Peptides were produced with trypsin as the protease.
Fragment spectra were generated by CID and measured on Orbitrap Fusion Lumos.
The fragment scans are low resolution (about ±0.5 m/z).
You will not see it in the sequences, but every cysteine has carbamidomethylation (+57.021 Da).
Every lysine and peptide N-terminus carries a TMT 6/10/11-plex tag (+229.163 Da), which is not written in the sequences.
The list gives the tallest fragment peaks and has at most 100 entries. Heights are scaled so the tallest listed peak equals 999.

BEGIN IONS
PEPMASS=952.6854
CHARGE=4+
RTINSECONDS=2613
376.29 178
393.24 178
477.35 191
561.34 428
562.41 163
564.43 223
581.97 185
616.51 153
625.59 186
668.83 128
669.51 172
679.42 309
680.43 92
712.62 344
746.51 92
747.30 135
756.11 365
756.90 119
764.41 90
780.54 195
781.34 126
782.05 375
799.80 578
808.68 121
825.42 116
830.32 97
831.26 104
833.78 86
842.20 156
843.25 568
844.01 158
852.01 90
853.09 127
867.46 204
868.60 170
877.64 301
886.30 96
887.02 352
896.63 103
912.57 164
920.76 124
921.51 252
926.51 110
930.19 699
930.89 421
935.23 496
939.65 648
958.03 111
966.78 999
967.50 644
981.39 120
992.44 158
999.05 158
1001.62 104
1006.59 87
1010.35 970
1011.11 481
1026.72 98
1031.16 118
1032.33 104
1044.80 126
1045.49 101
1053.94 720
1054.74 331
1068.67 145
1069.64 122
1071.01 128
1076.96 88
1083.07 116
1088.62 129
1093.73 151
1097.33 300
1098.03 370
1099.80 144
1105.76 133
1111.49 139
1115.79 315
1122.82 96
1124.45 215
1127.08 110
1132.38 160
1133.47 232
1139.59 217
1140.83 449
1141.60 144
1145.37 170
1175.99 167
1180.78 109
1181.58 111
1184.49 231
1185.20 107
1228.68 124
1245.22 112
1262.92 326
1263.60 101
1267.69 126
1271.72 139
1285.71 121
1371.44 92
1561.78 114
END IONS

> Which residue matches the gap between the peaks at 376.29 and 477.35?
The gap equals 101.06 and corresponds to threonine (T), which has a residue mass of 101.05.

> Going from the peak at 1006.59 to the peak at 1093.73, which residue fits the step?
Gap 87.14: serine (S), residue mass 87.03.

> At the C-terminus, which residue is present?
Residue: lysine (K).

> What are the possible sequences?
  YPAPSSSSSSSSSSSSSSPSSVNYSESNSTDSTK | high, 99%

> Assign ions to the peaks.
376.29: y1, 393.24: b1, 477.35: y2, 561.34: b3, 562.41: b3 iso1, 564.43: y3, 679.42: y4, 680.43: y4 iso1, 780.54: y5, 781.34: y5 iso1, 867.46: y6, 930.19: b18-H2O²⁺, 966.78: y16²⁺, 981.39: y7, 1006.59: b8, 1010.35: y17²⁺, 1031.16: b20²⁺, 1053.94: y18²⁺, 1068.67: y8, 1069.64: y8 iso1, 1093.73: b9, 1097.33: y19²⁺, 1140.83: y20²⁺, 1262.92: b24²⁺, 1267.69: b11, 1561.78: y12

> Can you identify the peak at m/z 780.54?
That peak, m/z 780.54, is y5: the last 5 residues (TDSTK), charge 1+.